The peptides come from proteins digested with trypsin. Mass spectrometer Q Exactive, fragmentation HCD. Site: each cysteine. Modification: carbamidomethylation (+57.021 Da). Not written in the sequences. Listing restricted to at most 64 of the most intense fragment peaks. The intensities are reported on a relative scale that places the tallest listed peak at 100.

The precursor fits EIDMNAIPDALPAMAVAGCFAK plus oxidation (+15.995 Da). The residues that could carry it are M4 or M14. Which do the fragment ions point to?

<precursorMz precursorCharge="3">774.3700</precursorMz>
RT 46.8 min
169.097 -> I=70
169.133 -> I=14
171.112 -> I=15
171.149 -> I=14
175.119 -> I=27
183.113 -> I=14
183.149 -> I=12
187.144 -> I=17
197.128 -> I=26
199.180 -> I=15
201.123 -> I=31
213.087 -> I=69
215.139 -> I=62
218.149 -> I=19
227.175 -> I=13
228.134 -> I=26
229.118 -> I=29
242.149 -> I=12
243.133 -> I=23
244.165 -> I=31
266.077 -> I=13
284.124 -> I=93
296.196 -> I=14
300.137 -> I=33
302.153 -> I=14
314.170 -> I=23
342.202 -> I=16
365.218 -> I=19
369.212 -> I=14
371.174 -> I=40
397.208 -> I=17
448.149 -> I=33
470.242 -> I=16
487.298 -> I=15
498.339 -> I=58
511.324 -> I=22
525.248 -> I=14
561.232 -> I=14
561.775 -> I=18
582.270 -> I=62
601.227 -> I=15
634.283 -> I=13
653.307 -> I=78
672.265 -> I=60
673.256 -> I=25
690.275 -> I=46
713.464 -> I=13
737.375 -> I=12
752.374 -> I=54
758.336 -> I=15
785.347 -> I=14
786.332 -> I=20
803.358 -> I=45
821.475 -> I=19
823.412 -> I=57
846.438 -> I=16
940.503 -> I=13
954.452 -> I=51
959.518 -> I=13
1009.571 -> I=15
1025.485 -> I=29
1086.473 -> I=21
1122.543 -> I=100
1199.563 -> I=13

EIDM(+15.99)NAIPDALPAMAVAGCFAK, with M4 as the site. A fit to b(6) at 690.275, y(9) at 954.452 and y(11) at 1122.543 is obtained with M4 and not with M14.

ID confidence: near certain
Fragment ions:
internal PA 169.097
internal AV 171.112
y(3)++ 183.113
y(2)-NH3 201.123
internal PD 213.087
a(2) 215.139
y(2) 218.149
internal VAG 228.134
internal ID 229.118
internal AVA 242.149
b(2) 243.133
internal PDA 284.124
internal PAM 300.137
internal MAV 302.153
y(3) 365.218
internal PAMA 371.174
internal AIPD 397.208
internal DM(+15.99)NA 448.149
internal PAMAV 470.242
y(4) 525.248
y(11)++ 561.775
y(5) 582.270
b(5)-H2O 601.227
y(6) 653.307
b(6)-H2O 672.265
b(6) 690.275
y(7) 752.374
b(7)-H2O 785.347
b(7)-NH3 786.332
b(7) 803.358
y(8) 823.412
y(9) 954.452
y(10) 1025.485
b(10) 1086.473
y(11) 1122.543
b(11) 1199.563